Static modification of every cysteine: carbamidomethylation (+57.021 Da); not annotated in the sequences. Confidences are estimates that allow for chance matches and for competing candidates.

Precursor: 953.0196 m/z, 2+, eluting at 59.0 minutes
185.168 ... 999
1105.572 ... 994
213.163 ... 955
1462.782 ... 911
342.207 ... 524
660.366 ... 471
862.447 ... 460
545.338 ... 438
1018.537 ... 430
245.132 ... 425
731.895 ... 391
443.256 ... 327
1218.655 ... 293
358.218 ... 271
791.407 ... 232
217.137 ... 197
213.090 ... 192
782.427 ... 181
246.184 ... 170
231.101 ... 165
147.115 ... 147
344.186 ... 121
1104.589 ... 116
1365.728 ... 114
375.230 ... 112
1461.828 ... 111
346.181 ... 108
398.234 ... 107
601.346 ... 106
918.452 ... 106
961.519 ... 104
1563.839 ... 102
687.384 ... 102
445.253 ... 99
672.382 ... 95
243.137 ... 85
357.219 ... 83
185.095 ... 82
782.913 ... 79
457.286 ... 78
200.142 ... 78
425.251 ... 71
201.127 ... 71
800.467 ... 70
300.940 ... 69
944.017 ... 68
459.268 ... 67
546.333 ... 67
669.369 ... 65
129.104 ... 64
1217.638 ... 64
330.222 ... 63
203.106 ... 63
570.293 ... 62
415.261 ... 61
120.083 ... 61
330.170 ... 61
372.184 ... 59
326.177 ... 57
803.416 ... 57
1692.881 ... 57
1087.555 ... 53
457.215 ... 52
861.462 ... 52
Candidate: VIETPFISGVAMN[+0.9840]GIEVK [confident]
Monoisotopic mass: 1903.9965 Da
Error: +14.8 ppm
Backbone bonds with an ion: 15 of 17
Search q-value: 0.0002
Species: Brochothrix thermosphacta
Measured neutral mass: 1904.025 Da
Residues the ladder does not order: V1-I2, G14-I15
Identified fragments: a2 = 185.168; y11 = 1105.572; b2 = 213.163; y14 = 1462.782; b3 = 342.207; y6 = 660.366; y8 = 862.447; y5 = 545.338; y10 = 1018.537; int(PF) = 245.132; y14(2+) = 731.895; b4 = 443.256; y12 = 1218.655; int(PFI) = 358.218; y7 = 791.407; int(PF-CO) = 217.137; int(ET-H2O) = 213.090; y15(2+) = 782.427; y2 = 246.184; int(ET) = 231.101; y1 = 147.115; int(IET) = 344.186; y13 = 1365.728; y3 = 375.230; int(TPF) = 346.181; int(PFISGV) = 601.346; y9 = 961.519; y15 = 1563.839; b6 = 687.384; int(PFIS) = 445.253; int(IE) = 243.137; y3-H2O = 357.219; int(IS) = 201.127; b7 = 800.467; parent-H2O(2+) = 944.017; int(TPFI) = 459.268; b6-H2O = 669.369; y1-H2O = 129.104; int(ET-CO) = 203.106; a4 = 415.261; immonium F = 120.083; int(IET-H2O) = 326.177; y16 = 1692.881; y11-H2O = 1087.555

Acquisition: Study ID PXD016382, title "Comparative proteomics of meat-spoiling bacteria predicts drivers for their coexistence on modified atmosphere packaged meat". Proteins were proteolysed with trypsin. Mass spectrometer Q Exactive HF-X, fragmentation HCD.